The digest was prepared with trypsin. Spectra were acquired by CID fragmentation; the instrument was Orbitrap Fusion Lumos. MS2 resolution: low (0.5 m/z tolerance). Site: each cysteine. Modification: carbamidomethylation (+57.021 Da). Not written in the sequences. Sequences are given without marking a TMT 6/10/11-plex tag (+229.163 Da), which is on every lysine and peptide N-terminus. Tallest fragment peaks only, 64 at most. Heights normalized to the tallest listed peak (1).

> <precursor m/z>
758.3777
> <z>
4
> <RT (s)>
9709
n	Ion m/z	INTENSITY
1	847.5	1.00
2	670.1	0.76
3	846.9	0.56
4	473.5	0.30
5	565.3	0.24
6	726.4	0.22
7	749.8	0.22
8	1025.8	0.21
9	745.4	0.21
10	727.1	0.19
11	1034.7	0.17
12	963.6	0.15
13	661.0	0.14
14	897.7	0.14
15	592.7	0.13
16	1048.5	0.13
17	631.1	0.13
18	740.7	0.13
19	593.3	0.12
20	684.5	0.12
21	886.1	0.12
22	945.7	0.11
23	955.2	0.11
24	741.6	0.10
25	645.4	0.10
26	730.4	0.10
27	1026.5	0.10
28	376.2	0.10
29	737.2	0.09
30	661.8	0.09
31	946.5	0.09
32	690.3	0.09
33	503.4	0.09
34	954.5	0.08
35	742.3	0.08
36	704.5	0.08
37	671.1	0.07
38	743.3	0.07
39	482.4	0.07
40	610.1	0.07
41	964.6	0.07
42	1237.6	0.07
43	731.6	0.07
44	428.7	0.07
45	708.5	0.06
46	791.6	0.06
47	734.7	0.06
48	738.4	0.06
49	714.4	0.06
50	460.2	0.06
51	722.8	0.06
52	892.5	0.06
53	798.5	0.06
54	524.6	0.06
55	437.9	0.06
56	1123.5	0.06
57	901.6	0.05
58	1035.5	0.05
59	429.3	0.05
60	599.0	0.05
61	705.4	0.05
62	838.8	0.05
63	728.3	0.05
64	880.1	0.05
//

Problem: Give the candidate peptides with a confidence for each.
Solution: VMPFSTACNTPLSNFESHQNYK [99%]

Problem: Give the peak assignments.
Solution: {"b10(2+)": 670.1, "y12(2+)": 846.9, "y12(3+)": 565.3, "y15(2+)": 1034.7, "b7": 963.6, "y13(2+)": 897.7, "y1": 376.2, "y15(3+)": 690.3, "y6(2+)": 503.4, "y14(2+)": 954.5, "b4": 704.5, "b7 iso1": 964.6, "b5": 791.6, "b2": 460.2, "b6": 892.5, "y11(2+)": 798.5, "b8": 1123.5}

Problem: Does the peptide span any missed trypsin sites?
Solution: Count: 0.

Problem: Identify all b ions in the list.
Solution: b2, b4, b5, b6, b7, b8 and b10.